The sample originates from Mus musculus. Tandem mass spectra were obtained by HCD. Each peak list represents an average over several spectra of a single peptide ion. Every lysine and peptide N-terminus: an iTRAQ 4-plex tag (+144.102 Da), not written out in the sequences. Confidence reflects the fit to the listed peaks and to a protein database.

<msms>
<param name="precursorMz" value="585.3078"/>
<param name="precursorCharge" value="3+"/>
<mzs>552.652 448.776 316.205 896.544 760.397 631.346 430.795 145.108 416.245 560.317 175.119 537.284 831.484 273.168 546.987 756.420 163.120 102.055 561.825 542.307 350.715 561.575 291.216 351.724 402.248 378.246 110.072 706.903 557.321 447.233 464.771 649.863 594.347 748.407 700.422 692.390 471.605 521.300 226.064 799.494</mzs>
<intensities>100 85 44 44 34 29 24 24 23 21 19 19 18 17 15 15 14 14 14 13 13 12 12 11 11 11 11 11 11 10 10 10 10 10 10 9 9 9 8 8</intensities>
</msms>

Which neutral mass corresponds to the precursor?
The neutral mass is 1752.902 Da, from (m/z − 1.00728) × 3.

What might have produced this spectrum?
QSSLAEPVS[+79.9663]PSKR, probability 0.90; or QSSLAEPVSPS[+79.9663]KR, probability 0.05

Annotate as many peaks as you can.
102.055,imm E
145.108,whole tag
175.119,y1
273.168,b1
316.205,y4²⁺
350.715,y5-H3PO4²⁺
447.233,b3
448.776,y7-H3PO4²⁺
542.307,b4-H2O
552.652,p-H3PO4³⁺
560.317,b4
692.390,y12-H3PO4²⁺
700.422,y5-H3PO4
760.397,b6
799.494,y6-H3PO4
896.544,y7-H3PO4

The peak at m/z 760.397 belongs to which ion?
m/z 760.397 is labelled b6, which refers to the first 6 residues (QSSLAE), charge 1+.

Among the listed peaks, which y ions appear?
y1 and y4.